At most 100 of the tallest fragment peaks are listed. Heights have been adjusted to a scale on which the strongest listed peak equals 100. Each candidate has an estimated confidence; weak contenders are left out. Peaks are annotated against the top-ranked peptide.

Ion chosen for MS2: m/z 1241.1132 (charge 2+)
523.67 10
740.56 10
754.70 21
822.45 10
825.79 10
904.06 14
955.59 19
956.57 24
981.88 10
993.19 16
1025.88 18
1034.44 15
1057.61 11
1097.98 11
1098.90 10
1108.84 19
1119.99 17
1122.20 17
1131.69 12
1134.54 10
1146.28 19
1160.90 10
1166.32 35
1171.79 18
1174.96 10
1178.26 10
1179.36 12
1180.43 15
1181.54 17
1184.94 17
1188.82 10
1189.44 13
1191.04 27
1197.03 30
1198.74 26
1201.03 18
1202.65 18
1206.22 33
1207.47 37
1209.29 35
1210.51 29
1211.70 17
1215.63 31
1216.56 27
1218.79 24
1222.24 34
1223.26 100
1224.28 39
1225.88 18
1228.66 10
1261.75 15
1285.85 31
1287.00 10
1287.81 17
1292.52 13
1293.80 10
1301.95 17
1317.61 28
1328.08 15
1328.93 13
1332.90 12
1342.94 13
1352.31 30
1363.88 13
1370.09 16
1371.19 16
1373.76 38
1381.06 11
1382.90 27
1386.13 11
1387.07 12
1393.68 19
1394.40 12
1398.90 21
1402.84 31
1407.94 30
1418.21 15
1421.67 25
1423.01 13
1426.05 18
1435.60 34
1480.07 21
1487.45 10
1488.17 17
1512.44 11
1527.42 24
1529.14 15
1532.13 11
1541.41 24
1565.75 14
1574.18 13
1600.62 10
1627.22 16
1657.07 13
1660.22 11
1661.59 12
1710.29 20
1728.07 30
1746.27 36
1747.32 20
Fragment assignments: 754.70 = y8, 825.79 = y9, 1097.98 = y13, 1119.99 = y25²⁺, 1198.74 = a13 or y14, 1370.09 = y17, 1371.19 = y17 13C, 1574.18 = y19, 1657.07 = b19, 1728.07 = b20, 1746.27 = y21, 1747.32 = y21 13C
Putative IDs:
1. GADM[Oxidation]VFVTAGM[Oxidation]GGGTGSGAAPVIAGVAK [0.90]
Molecular formula: C105H173N29O36S2; Theoretical neutral mass: 2480.2039 Da; Error: +3.2 ppm; Intensity explained: 12%; Species: Selaginella moellendorffii; Measured neutral mass: 2480.212 Da; Residues the ladder does not order: G1-D3, M4-V7, T8-A9, G10-M11, G12-T15, G16-A19, P21-K28

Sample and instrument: The specimen is from Selaginella moellendorffii. Experimental condition: run type: fraction series; material: green tissue; extract: native protein extract, size exclusion chromatography; fraction: SEC fraction 23. Cleavage enzyme: trypsin. Data acquired on Orbitrap Fusion Lumos. Fragment masses are of low resolution, good to about 0.5 m/z.